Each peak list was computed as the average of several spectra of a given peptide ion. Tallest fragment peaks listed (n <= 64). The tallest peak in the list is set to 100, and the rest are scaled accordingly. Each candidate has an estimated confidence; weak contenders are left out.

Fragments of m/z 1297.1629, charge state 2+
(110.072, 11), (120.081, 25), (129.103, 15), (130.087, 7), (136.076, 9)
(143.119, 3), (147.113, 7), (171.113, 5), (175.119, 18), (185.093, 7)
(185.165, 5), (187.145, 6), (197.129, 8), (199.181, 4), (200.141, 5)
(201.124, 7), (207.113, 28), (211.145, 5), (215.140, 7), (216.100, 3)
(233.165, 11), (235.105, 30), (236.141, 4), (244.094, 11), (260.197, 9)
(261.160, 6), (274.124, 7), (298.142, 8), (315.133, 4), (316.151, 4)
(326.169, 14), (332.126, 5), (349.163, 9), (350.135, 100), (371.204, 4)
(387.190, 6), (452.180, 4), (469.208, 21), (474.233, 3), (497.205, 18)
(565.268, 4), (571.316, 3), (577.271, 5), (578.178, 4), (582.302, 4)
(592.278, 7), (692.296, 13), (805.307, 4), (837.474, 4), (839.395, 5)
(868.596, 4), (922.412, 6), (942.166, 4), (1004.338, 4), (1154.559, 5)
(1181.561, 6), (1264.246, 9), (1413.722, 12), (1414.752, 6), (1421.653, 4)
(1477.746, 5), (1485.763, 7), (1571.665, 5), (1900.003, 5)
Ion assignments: y1 +K = 147.113, y2 +L = 260.197, y7 = 837.474, y13 = 1485.763, b2 +SF = 235.105, b3 +D = 350.135, b4 +F = 497.205, b13 = 1413.722, y1-H2O = 129.103, y1-NH3 = 130.087, b3-H2O = 332.126, b5-H2O = 592.278, a2 = 207.113, a4 = 469.208, int. VA-CO = 143.119, int. VA = 171.113, int. TL-CO = 187.145, int. TL-H2O = 197.129, int. TV = 201.124, int. TL = 215.140, int. NT = 216.100, int. FI-CO = 233.165, int. FI = 261.160, imm(H) = 110.072, imm(F) = 120.081
Peptide: SFDFILNTVAAPHN[Deamidated]LDDFTTLLK
Probability correct: 0.75
Could also be: SFDFILN[Deamidated]TVAAPHNLDDFTTLLK - 0.15
Taxon: Escherichia coli

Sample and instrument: Organism(s): Escherichia coli. How were the ions fragmented? By HCD.